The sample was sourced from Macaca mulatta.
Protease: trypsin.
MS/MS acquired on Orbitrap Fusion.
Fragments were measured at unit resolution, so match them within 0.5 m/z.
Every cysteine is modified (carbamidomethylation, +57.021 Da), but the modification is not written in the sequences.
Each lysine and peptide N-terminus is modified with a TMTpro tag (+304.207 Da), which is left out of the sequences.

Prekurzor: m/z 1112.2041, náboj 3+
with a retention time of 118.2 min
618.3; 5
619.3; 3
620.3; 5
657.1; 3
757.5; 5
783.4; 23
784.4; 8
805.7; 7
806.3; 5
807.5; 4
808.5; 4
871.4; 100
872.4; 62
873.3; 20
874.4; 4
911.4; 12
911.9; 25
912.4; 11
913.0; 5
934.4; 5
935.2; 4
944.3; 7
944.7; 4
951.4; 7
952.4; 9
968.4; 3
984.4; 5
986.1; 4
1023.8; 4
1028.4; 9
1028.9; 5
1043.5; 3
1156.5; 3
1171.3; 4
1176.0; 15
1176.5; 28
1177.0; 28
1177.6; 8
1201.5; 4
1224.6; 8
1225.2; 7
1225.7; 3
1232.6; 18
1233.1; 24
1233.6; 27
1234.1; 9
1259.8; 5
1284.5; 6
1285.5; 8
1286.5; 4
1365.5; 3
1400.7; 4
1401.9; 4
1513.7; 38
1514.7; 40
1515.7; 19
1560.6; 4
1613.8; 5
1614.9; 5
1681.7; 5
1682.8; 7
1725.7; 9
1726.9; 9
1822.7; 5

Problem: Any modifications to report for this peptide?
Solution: Negative.

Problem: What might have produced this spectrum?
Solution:
1. DSLYPYLEDIPDPEVNWIPCNNPNR 0.99

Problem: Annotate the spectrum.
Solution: y7 at 871.4; y8 at 984.4; y10 at 1284.5; y15(2+) at 911.4; b3 at 620.3; b4 at 783.4; b6 at 1043.5; b7 at 1156.5; b8 at 1285.5; b9 at 1400.7; b10 at 1513.7; b12 at 1725.7; b17(2+) at 1176.5; b18(2+) at 1233.1; b23-H2O(2+) at 1514.7; b4 isotope at 784.4; y7 isotope at 872.4; b8 isotope at 1286.5; b12 isotope at 1726.9

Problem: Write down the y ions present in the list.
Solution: y7, y8, y10 and y15.

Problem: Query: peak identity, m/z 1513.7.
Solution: What appears at m/z 1513.7 is b10, namely the first 10 residues (DSLYPYLEDI), charge 1+.

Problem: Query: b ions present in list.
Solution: b3, b4, b6, b7, b8, b9, b10, b12, b17 and b18.